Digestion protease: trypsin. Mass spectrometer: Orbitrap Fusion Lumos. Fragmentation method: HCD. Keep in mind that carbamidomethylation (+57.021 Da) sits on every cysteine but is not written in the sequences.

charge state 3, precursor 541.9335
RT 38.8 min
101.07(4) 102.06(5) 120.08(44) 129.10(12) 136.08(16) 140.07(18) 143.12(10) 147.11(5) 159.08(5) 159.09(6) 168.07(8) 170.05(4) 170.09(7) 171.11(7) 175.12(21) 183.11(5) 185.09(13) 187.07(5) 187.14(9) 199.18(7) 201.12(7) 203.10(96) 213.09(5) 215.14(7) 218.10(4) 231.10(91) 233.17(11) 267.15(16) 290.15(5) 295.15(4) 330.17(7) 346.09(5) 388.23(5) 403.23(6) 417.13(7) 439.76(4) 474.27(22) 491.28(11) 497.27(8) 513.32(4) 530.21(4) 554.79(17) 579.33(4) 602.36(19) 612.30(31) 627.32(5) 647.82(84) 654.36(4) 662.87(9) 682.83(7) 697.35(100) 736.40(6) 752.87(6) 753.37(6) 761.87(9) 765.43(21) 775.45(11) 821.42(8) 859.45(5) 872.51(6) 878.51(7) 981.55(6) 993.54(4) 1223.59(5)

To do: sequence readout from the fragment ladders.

For the precursor at m/z 541.9335 in charge state 3+, the neutral mass is 1622.779 Da.

y series (read from the C-terminus; start 19.018, water plus a proton):
y1 175.12: +156.10 = R
y2 290.15: +115.03 = D
y3 403.23: +113.08 = L/I
y4 474.27: +71.04 = A
y5 602.36: +128.09 = K
y6 765.43: +163.07 = Y
y7 878.51: +113.08 = L/I
y8 993.54: +115.03 = D
y10 1223.59: +230.05 = a gap consistent with D + D
Subtracting the last y ion from MH+: 400.20 = an unresolved gap

The b series goes from the N-terminus, and its starting value is a proton (1.007):
b2 231.10: +230.09 = a gap, perhaps E + T, or M + V
b3 330.17: +99.07 = V

Joining the ladders at b 330.17 and y 1223.59: 71.03 = A

Reading, N- to C-terminus: [gap 230.09]VA[gap 230.05]DLYKALDR (unresolved stretches are given as masses). L stands for leucine or isoleucine, which have the same mass.

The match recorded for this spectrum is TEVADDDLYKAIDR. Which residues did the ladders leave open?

Gap 230.09 -> TE (230.090)
Gap 230.05 -> DD (230.054)
Its calculated mass is 1622.779 Da, and the precursor gives 1622.779.

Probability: 99%
Fragment ions: 175.12 is y1, 290.15 is y2, 403.23 is y3, 474.27 is y4, 602.36 is y5, 765.43 is y6, 878.51 is y7, 439.76 is y7^2, 993.54 is y8, 497.27 is y8^2, 554.79 is y9^2, 1223.59 is y10, 612.30 is y10^2, 647.82 is y11^2, 697.35 is y12^2, 761.87 is y13^2, 231.10 is b2, 330.17 is b3, 752.87 is y13-18^2, 213.09 is b2-18, 203.10 is a2, 143.12 is int VA-28, 159.08 is int AD-28, 171.11 is int VA, 187.07 is int AD, 346.09 is int DDD, 417.13 is int ADDD, 102.06 is imm E, 136.08 is imm Y, 753.37 is y13-18^2 13C